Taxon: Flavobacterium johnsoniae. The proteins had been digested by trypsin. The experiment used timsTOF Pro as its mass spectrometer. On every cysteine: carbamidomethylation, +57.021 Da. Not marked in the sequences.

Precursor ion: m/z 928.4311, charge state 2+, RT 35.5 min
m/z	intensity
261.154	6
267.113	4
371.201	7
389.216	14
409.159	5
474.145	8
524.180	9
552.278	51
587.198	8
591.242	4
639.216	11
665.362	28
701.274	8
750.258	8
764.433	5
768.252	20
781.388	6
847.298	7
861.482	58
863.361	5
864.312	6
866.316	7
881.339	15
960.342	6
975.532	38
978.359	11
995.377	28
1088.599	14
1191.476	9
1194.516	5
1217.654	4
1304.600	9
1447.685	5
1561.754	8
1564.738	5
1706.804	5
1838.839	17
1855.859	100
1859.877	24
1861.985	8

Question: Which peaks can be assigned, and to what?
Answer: 261.15 [y2]; 389.22 [y3]; 552.28 [y4]; 665.36 [y5]; 764.43 [y6]; 861.48 [y7]; 975.53 [y8]; 1088.60 [y9]; 1217.65 [y10]; 1447.69 [y12]; 1561.75 [y13]; 781.39 [y13++]; 409.16 [b3]; 524.18 [b4]; 639.22 [b5]; 768.25 [b6]; 881.34 [b7]; 995.38 [b8]; 1191.48 [b10]; 1304.60 [b11]; 1706.80 [y14-H2O]; 864.31 [b7-NH3]; 978.36 [b8-NH3]; 267.11 [a2]; 1855.86 [parent]; 474.15 [int. NDDE]

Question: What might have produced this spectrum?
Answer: MYNDDELNPVLYQNK [very strong, 99%]